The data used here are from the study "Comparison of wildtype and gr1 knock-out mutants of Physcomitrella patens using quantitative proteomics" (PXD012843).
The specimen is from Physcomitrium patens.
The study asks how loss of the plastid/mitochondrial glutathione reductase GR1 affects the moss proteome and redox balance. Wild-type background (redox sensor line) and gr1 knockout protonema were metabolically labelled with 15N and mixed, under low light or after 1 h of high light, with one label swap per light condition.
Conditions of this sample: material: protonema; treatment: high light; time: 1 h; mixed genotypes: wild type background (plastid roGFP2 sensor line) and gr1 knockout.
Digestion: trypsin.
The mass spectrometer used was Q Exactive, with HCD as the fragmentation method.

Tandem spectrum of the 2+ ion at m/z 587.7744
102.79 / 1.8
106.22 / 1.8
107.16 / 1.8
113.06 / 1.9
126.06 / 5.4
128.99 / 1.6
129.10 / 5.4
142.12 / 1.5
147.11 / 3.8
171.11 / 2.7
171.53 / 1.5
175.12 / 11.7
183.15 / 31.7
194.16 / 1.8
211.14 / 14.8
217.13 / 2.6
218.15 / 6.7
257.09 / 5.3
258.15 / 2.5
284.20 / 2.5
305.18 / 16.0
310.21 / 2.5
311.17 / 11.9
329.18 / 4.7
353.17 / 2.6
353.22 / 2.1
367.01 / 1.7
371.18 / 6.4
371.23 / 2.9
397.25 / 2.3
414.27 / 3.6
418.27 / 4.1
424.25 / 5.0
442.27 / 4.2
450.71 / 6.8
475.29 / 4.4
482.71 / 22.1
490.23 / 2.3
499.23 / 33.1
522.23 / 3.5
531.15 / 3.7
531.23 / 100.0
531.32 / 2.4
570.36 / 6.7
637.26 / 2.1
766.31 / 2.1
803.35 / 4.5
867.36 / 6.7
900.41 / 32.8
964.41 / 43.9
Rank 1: IPPTEEM[+15.9949]ADR
Assignment confidence: 0.99
Also possible: n/a
Modifications: oxidation on M7 | Calculated monoisotopic mass: 1173.5336 Da | Error: +0.6 ppm | Intensity explained: 69% | Residues the ladder does not order: E6-D9
Ions assigned:
102.79 / 1.8 [none]
106.22 / 1.8 [none]
107.16 / 1.8 [none]
113.06 / 1.9 [none]
126.06 / 5.4 [none]
128.99 / 1.6 [none]
129.10 / 5.4 [none]
142.12 / 1.5 [none]
147.11 / 3.8 [none]
171.11 / 2.7 [none]
171.53 / 1.5 [none]
175.12 / 11.7 [y1]
183.15 / 31.7 [a2]
194.16 / 1.8 [none]
211.14 / 14.8 [b2]
217.13 / 2.6 [none]
218.15 / 6.7 [none]
257.09 / 5.3 [none]
258.15 / 2.5 [none]
284.20 / 2.5 [none]
305.18 / 16.0 [none]
310.21 / 2.5 [none]
311.17 / 11.9 [none]
329.18 / 4.7 [none]
353.17 / 2.6 [none]
353.22 / 2.1 [none]
367.01 / 1.7 [none]
371.18 / 6.4 [none]
371.23 / 2.9 [none]
397.25 / 2.3 [none]
414.27 / 3.6 [none]
418.27 / 4.1 [none]
424.25 / 5.0 [none]
442.27 / 4.2 [none]
450.71 / 6.8 [y8-CH4SO++]
475.29 / 4.4 [none]
482.71 / 22.1 [y8++]
490.23 / 2.3 [none]
499.23 / 33.1 [y9-CH4SO++]
522.23 / 3.5 [y9-H2O++]
531.15 / 3.7 [none]
531.23 / 100.0 [y9++]
531.32 / 2.4 [none]
570.36 / 6.7 [none]
637.26 / 2.1 [y5]
766.31 / 2.1 [y6]
803.35 / 4.5 [y7-CH4SO]
867.36 / 6.7 [y7]
900.41 / 32.8 [y8-CH4SO]
964.41 / 43.9 [y8]